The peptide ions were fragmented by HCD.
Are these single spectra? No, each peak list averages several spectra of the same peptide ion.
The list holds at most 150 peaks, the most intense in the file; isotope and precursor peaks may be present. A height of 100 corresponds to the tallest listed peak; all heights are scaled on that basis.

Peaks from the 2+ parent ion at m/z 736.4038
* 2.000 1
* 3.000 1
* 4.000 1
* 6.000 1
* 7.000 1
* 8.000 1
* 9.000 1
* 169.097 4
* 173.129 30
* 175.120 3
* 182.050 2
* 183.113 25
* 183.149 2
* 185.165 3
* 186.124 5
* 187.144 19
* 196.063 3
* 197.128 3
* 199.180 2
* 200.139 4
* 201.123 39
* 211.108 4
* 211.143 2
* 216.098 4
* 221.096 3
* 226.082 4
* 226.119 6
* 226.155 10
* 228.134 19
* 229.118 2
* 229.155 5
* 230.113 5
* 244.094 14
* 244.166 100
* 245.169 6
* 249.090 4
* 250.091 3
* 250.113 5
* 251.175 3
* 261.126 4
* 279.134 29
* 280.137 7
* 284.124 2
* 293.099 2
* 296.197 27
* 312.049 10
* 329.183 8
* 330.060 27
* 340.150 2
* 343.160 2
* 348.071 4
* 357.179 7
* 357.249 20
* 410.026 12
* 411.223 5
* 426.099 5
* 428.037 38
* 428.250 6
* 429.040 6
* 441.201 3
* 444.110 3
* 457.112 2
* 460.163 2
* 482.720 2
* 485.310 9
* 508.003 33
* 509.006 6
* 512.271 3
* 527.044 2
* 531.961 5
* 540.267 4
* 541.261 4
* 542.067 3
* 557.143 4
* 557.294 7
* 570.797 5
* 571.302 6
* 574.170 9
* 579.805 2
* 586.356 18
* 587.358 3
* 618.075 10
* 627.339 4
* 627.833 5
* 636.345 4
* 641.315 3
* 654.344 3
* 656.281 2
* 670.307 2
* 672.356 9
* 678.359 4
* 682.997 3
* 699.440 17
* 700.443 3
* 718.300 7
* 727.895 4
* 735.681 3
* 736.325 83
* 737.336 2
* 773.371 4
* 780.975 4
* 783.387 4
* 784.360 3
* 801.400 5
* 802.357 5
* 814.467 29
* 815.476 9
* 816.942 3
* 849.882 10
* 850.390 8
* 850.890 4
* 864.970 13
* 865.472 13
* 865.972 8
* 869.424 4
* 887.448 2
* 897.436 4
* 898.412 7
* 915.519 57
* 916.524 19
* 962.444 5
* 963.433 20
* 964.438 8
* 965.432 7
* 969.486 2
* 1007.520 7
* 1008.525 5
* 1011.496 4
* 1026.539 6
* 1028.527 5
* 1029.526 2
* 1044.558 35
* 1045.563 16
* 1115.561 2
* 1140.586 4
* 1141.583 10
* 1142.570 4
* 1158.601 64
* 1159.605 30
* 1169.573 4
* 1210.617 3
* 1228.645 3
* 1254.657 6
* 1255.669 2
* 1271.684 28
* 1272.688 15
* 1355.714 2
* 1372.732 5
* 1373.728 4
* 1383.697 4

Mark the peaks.
y2 +PK = 244.166, y3 +I = 357.249, y4 +Q = 485.310, y5 +T = 586.356, y6 +L = 699.440, y7 +D = 814.467, y8 +T = 915.519, y9 +E = 1044.558, y10 +N = 1158.601, y10++ = 579.805, y11 +L = 1271.684, y11++ = 636.345, y12 +T = 1372.732, b2 +VT = 201.123, b4 +LN = 428.250, b5 +E = 557.294, b7 +TD = 773.371, b10 +LTQ = 1115.561, b11 +I = 1228.645, y2-H2O = 226.155, y9-H2O = 1026.539, y10-H2O = 1140.586, y10-NH3 = 1141.583, y10-H2O++ = 570.797, y11-NH3 = 1254.657, y11-H2O++ = 627.339, y11-NH3++ = 627.833, y12-NH3 = 1355.714, y12-NH3++ = 678.359, b2-H2O = 183.113, b3-H2O = 296.197, b4-NH3 = 411.223, b5-NH3 = 540.267, b6-NH3 = 641.315, b8-NH3 = 869.424, b9-H2O = 969.486, a2 = 173.129, p-NH3++ = 727.895, int IP-CO = 183.149, int LN-CO = 200.139, int IP = 211.143, int NE-CO = 216.098, int NE-H2O = 226.082, int LN = 228.134, int DL = 229.118, int TQ = 230.113, int NE = 244.094, int TLN = 329.183, int LNE = 357.179, int NETD = 460.163, y2 iso1 = 245.169, y10-H2O++ iso1 = 571.302, y5 iso1 = 587.358, y6 iso1 = 700.443, y7 iso1 = 815.476, y8 iso1 = 916.524, y9 iso1 = 1045.563, y10-NH3 iso1 = 1142.570, y10 iso1 = 1159.605, y11-NH3 iso1 = 1255.669, y11 iso1 = 1272.688, y12 iso1 = 1373.728

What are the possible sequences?
VTLNETDLTQIPK
Match confidence: 99%

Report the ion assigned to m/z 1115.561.
m/z 1115.561: b10, the first 10 residues (VTLNETDLTQ), charge 1+.

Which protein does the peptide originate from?
Acid stress chaperone HdeB (hdeB, P0AET2), residues 70 to 82.

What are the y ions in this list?
y2, y3, y4, y5, y6, y7, y8, y9, y10, y11 and y12.

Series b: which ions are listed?
b2, b4, b5, b7, b10 and b11.